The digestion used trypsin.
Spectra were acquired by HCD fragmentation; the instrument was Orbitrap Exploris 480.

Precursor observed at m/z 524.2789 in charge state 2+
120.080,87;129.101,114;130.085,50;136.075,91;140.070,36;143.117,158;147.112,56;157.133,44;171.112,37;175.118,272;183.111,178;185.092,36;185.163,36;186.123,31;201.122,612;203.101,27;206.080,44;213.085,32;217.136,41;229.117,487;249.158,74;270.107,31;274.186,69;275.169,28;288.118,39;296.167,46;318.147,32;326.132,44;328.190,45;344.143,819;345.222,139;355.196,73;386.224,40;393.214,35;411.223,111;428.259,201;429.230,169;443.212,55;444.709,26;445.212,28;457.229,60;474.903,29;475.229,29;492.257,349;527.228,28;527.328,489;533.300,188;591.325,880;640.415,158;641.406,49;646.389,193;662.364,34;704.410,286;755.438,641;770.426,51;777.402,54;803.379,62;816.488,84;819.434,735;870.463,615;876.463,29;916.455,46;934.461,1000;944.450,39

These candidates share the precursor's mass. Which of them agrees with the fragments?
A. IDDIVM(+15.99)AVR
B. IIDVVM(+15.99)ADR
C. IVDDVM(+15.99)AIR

A
The b and y ions that match come to 12 for A, 2 for B and 4 for C.

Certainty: 0.99
Fragment assignments:
143.117	int. AV-CO
171.112	int. AV
175.118	y1
201.122	a2
229.117	b2
274.186	y2
296.167	y5^2+
318.147	int. VM(+15.99)A
326.132	b3-H2O
344.143	b3
345.222	y3
428.259	y4-CH4SO
429.230	a4
443.212	int. DDIV
457.229	b4
475.229	y4-NH3
492.257	y4
527.328	y5-CH4SO
591.325	y5
640.415	y6-CH4SO
704.410	y6
755.438	y7-CH4SO
819.434	y7
870.463	y8-CH4SO
916.455	y8-H2O
934.461	y8